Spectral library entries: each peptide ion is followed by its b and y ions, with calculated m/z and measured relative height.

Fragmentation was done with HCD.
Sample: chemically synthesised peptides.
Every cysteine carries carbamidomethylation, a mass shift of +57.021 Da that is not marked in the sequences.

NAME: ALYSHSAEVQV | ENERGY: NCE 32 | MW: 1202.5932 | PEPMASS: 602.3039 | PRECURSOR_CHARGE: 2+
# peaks
118.086=10% [y1]
185.128=9% [b2]
246.145=9% [y2]
345.213=4% [y3]
430.201=6% [b8++]
545.293=5% [y5]
572.283=7% [b5]
659.315=11% [b6]
730.352=15% [b7]
859.394=100% [b8]
958.463=35% [b9]
1086.521=4% [b10]

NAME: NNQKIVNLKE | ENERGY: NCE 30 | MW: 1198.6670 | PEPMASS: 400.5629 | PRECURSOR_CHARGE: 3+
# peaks
148.060=72% [y1]
229.093=11% [b2]
276.155=100% [y2]
357.152=13% [b3]
389.239=37% [y3]
422.269=18% [y7++]
503.282=95% [y4]
526.814=9% [b9++]
543.319=16% [y9++]
598.331=13% [b5]
602.351=46% [y5]
715.435=22% [y6]
843.530=14% [y7]

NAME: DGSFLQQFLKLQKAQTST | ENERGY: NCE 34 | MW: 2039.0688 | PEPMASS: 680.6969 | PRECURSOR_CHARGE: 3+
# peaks
120.066=54% [y1]
173.056=98% [b2]
207.098=20% [y2]
260.088=100% [b3]
308.145=13% [y3]
407.156=23% [b4]
436.204=11% [y4]
502.790=20% [y9++]
507.241=5% [y5]
520.240=14% [b5]
559.332=7% [y10++]
632.867=12% [y11++]
635.336=22% [y6]
648.299=4% [b6]
696.896=19% [y12++]
703.377=1% [b12++]
760.925=34% [y13++]
763.394=13% [y7]
776.357=3% [b7]
802.943=2% [b14++]
817.467=46% [y14++]
866.973=1% [b15++]
876.479=18% [y8]
891.001=18% [y15++]
917.497=2% [b16++]
923.426=3% [b8]
934.517=9% [y16++]
963.028=6% [y17++]
1004.573=12% [y9]
1036.510=2% [b9]
1117.658=4% [y10]

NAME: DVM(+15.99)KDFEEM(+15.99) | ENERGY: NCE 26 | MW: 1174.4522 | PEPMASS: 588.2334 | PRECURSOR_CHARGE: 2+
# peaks
166.053=100% [y1]
215.103=30% [b2]
295.096=30% [y2]
362.138=17% [b3]
424.138=6% [y3]
441.189=3% [b7++]
481.186=15% [y7++]
490.233=3% [b4]
505.710=4% [b8++]
530.720=8% [y8++]
571.207=5% [y4]
605.260=14% [b5]
686.234=5% [y5]
752.328=17% [b6]
814.329=31% [y6]
881.371=39% [b7]
961.364=74% [y7]
1010.414=38% [b8]

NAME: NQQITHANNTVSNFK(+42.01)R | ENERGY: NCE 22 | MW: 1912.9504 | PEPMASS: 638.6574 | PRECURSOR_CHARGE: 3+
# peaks
175.119=2% [y1]
243.109=20% [b2]
345.224=3% [y2]
347.188=5% [y5++]
371.167=7% [b3]
396.722=7% [y6++]
447.246=2% [y7++]
454.223=5% [b8++]
484.251=4% [b4]
492.293=5% [y3]
504.267=2% [y8++]
511.244=14% [b9++]
561.768=49% [b10++]
606.336=16% [y4]
611.302=17% [b11++]
654.818=4% [b12++]
665.337=5% [y11++]
693.368=100% [y5]
715.860=16% [y12++]
772.402=24% [y13++]
792.436=33% [y6]
836.432=56% [y14++]
870.427=2% [b15++]
893.484=7% [y7]
907.438=4% [b8]
1007.527=3% [y8]
1021.481=3% [b9]
1122.529=4% [b10]
1221.597=2% [b11]

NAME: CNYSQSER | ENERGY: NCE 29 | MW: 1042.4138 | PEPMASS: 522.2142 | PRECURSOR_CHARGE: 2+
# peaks
175.119=21% [y1]
275.081=59% [b2]
385.177=4% [y6++]
391.194=32% [y3]
438.144=23% [b3]
519.252=39% [y4]
606.284=96% [y5]
769.348=100% [y6]
883.390=25% [y7]

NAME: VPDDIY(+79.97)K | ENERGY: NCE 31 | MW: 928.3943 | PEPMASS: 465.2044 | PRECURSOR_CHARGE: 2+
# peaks
147.113=4% [y1]
197.128=2% [b2]
390.142=16% [y2]
415.670=100% [y6++]
503.227=7% [y3]
618.253=17% [y4]
733.280=34% [y5]
830.333=21% [y6]

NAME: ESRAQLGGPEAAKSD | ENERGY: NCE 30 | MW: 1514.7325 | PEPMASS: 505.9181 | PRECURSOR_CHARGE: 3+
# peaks
134.045=3% [y1]
221.077=8% [y2]
286.643=5% [b5++]
343.185=3% [b6++]
349.172=14% [y3]
359.174=100% [y7++]
371.696=3% [b7++]
373.183=1% [b3]
387.685=16% [y8++]
400.206=4% [b8++]
416.196=1% [y9++]
420.209=18% [y4]
444.220=2% [b4]
448.733=1% [b9++]
491.246=35% [y5]
513.254=2% [b10++]
572.279=31% [b5]
584.291=3% [b12++]
620.289=21% [y6]
685.363=11% [b6]
691.855=1% [b14++]
693.852=2% [y14++]
717.341=20% [y7]
742.384=25% [b7]
774.363=9% [y8]
799.406=46% [b8]
831.384=12% [y9]
944.468=1% [y10]

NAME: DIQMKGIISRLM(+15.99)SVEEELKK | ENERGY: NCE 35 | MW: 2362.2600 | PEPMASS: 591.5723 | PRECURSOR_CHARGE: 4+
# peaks
147.113=86% [y1]
229.118=100% [b2]
275.208=38% [y2]
323.692=5% [y5++]
357.177=57% [b3]
370.190=5% [y9+++]
388.213=14% [y6++]
388.292=31% [y3]
393.713=2% [b7++]
468.256=7% [b12+++]
488.217=10% [b4]
497.267=5% [b13+++]
517.334=24% [y4]
526.624=10% [y13+++]
530.290=21% [b14+++]
564.318=7% [y14+++]
571.821=7% [b10++]
583.326=12% [y15+++]
616.312=7% [b5]
626.024=36% [y16+++]
628.363=14% [b11++]
646.377=48% [y5]
669.704=29% [y17+++]
673.334=38% [b6]
689.374=10% [y11++]
701.881=24% [b12++]
712.390=69% [y18+++]
732.890=62% [y12++]
745.397=57% [b13++]
775.420=79% [y6]
786.418=33% [b7]
789.432=88% [y13++]
794.931=17% [b14++]
845.974=7% [y14++]
859.452=14% [b15++]
874.488=55% [y7]
923.974=5% [b16++]
938.532=19% [y16++]
986.534=7% [b9]
988.495=5% [b17++]

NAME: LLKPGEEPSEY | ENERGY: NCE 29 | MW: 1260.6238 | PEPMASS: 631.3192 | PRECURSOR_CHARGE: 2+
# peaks
182.081=64% [y1]
227.175=29% [b2]
311.124=6% [y2]
355.270=8% [b3]
398.156=8% [y3]
432.745=5% [b8++]
476.261=5% [b9++]
495.209=51% [y4]
540.782=5% [b10++]
624.251=4% [y5]
638.387=8% [b6]
767.430=48% [b7]
907.368=100% [y8]
951.515=31% [b9]
1035.463=68% [y9]
1080.557=43% [b10]
1148.547=11% [y10]

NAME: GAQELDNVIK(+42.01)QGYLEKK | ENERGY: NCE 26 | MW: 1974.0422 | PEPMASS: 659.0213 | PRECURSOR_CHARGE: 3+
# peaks
129.066=20% [b2]
147.113=14% [y1]
257.124=4% [b3]
275.208=5% [y2]
386.167=4% [b4]
518.295=4% [y8++]
574.837=12% [y9++]
624.372=5% [y10++]
681.393=17% [y11++]
737.419=11% [y6]
738.906=55% [y12++]
795.448=67% [y13++]
859.970=100% [y14++]
865.478=5% [y7]
923.999=28% [y15++]
1035.583=16% [y8]
1148.667=13% [y9]

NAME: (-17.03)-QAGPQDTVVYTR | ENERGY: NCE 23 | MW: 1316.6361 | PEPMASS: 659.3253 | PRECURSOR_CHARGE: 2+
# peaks
175.119=21% [y1]
276.167=42% [y2]
439.230=100% [y3]
465.209=30% [b5]
538.298=62% [y4]
539.780=46% [y9++]
568.291=26% [y10++]
580.236=17% [b6]
637.367=35% [y5]
681.284=35% [b7]
738.414=44% [y6]
780.352=11% [b8]
853.441=61% [y7]
981.500=11% [y8]

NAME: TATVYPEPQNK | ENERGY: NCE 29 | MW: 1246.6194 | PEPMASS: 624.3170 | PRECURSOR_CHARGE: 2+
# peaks
147.113=1% [y1]
173.092=16% [b2]
261.156=4% [y2]
274.140=18% [b3]
356.685=7% [y6++]
373.208=11% [b4]
438.217=16% [y7++]
486.267=42% [y4]
536.271=4% [b5]
538.275=1% [y9++]
615.310=9% [y5]
712.362=100% [y6]
875.426=61% [y7]
974.494=12% [y8]
1075.542=10% [y9]